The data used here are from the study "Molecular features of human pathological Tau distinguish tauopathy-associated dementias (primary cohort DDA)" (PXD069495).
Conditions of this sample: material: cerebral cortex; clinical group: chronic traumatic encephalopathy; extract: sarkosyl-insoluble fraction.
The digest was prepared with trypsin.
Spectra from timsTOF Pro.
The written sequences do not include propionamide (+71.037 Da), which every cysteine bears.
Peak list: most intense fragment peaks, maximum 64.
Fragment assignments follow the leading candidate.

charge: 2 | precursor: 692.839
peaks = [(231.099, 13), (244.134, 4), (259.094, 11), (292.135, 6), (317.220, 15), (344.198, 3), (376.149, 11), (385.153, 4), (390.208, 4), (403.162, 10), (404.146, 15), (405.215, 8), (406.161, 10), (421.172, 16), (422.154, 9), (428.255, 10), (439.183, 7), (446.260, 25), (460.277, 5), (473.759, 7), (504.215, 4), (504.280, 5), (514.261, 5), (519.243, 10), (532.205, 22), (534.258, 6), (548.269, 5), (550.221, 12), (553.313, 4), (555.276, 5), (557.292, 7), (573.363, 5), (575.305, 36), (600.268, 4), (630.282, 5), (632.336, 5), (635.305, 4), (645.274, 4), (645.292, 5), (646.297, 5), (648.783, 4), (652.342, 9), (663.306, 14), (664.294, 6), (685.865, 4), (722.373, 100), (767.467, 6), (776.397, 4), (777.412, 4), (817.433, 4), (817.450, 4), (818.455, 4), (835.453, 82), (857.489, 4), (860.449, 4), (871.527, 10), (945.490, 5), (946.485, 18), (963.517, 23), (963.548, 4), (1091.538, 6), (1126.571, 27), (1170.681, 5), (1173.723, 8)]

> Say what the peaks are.
231.099 a(2), 259.094 b(2), 317.220 y(3), 403.162 internal-EYQ-H2O, 404.146 b(3)-H2O, 405.215 internal-YQL, 406.161 internal-FEE, 421.172 internal-EYQ, 422.154 b(3), 428.255 y(4)-H2O, 446.260 y(4), 519.243 internal-LFEE, 532.205 b(4)-H2O, 534.258 internal-EYQL, 550.221 b(4), 555.276 y(9)-NH3++, 557.292 y(5)-H2O, 575.305 y(5), 635.305 a(5), 645.292 b(5)-H2O, 663.306 b(5), 722.373 y(6), 817.450 y(7)-H2O, 835.453 y(7), 945.490 y(8)-H2O, 946.485 y(8)-NH3, 963.517 y(8), 1126.571 y(9)

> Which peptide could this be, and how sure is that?
EEYQLFEELGK (confidence 0.99)

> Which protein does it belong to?
Calcium/calmodulin-dependent protein kinase type II subunit alpha (CAMK2A, Q9UQM7), residues 11 to 21.

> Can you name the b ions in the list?
b2, b3, b4 and b5.